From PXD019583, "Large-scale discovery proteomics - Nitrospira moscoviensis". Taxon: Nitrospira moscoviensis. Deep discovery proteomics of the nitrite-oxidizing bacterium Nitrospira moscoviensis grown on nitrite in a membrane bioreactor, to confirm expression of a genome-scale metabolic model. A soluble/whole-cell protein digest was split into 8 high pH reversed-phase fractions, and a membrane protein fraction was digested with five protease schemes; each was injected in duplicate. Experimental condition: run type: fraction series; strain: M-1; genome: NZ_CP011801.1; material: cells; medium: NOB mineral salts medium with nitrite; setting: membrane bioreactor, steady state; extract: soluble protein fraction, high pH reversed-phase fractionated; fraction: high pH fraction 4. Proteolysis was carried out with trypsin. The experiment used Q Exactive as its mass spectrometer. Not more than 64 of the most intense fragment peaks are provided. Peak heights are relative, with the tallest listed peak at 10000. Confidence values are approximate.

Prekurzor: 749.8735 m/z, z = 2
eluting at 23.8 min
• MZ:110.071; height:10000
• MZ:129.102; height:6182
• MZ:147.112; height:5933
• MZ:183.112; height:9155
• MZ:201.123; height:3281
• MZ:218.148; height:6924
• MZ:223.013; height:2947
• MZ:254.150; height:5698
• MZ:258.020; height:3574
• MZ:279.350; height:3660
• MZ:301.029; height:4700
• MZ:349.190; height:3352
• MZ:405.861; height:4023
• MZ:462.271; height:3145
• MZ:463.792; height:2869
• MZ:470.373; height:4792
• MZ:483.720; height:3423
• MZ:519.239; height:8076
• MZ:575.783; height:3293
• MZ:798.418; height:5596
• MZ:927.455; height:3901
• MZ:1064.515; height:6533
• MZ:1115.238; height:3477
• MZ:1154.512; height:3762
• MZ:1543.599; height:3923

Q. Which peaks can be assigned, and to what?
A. y1+ +K = 147.11; y2+ +A = 218.15; y3+ +M = 349.19; y4+ +L = 462.27; y8+ = 798.42; y9+ +E = 927.46; y10+ +H = 1064.52; b2+ +VT = 201.12; b9++ = 483.72; b10++ +A = 519.24; b11++ +L = 575.78; y1-H2O+ = 129.10; b2-H2O+ = 183.11; b3-H2O+ = 254.15; H immonium = 110.07

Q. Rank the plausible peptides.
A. VTAYHEAGHALMAK
Probability correct: 99%

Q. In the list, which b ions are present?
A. b2, b9, b10 and b11.

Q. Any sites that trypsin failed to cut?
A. Zero.